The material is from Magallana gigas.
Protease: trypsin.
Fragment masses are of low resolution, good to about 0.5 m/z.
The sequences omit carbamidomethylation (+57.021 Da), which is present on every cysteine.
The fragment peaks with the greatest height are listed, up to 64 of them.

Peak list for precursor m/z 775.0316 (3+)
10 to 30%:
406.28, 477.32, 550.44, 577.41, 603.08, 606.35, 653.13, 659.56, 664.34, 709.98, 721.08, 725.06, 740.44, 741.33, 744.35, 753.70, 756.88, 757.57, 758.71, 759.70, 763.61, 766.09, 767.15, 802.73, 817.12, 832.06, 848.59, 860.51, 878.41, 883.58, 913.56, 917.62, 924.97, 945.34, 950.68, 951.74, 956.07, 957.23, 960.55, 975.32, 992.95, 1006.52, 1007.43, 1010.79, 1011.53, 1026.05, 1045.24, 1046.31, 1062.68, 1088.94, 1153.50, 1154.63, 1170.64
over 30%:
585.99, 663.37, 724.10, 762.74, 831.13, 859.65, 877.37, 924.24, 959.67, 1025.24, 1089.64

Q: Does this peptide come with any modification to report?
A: No.

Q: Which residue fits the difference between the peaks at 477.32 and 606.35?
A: Delta = 129.03; match: glutamate (E) (residue mass 129.04).

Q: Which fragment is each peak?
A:
406.28: y3
477.32: y4
606.35: y5
663.37: y6
877.37: y8
1006.52: y9
1153.50: y10
741.33: y13++
913.56: b8
550.44: b9++
1170.64: b10
585.99: b10++
659.56: b11++
724.10: b12++
831.13: b14++
859.65: b15++
924.24: b16++
959.67: b17++
1025.24: b18++
1088.94: b19++
664.34: y6 M+1
878.41: y8 M+1
1154.63: y10 M+1

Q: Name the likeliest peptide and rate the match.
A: IRPCIDSAWAFEDVGEAMQK
Certainty: 99%
Alternatives: none in contention

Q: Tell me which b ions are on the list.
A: b8, b9, b10, b11, b12, b14, b15, b16, b17, b18 and b19.

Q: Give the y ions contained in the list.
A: y3, y4, y5, y6, y8, y9, y10 and y13.

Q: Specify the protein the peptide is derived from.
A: Synaptic vesicle membrane protein VAT-1-like protein (CGI_10017469, K1Q9Q6), residues 336 to 355 (not unique: other genes encoding it, 3).

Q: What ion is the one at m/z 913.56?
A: m/z 913.56 is b8: the first 8 residues (IRPCIDSA), charge 1+.